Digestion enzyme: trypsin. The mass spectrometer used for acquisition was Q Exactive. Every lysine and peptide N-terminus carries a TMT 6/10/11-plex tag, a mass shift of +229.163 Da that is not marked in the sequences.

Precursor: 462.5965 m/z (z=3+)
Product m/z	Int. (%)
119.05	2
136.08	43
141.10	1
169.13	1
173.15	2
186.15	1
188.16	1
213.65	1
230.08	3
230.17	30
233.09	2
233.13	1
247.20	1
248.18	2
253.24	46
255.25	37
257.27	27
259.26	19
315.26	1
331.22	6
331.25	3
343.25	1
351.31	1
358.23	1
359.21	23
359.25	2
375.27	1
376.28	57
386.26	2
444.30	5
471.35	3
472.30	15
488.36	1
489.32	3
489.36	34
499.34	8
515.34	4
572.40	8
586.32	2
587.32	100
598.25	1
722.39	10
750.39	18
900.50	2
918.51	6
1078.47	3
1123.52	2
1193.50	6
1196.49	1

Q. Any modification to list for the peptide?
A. Yes, this peptide has oxidation on M5.

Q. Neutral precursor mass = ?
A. 1384.768 Da, the result of (m/z minus 1.00728) times 3.

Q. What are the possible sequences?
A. {"EIDYM[+15.9949]LK": "99%"}

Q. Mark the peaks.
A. b3 = 587.32, y1 = 376.28, immonium Y = 136.08, y2 = 489.36, whole tag = 230.17, b1 = 359.21, b4 = 750.39, b2 = 472.30, a4 = 722.39, y3-CH4SO = 572.40, a1 = 331.22, a2 = 444.30, y2-H2O = 471.35, y1-NH3 = 359.25

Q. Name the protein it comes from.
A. Ribulose bisphosphate carboxylase small subunit (KIW84_040443, A0A9D4X7I8, Pisum sativum), residues 95 to 101.

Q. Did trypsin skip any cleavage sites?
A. No site was missed.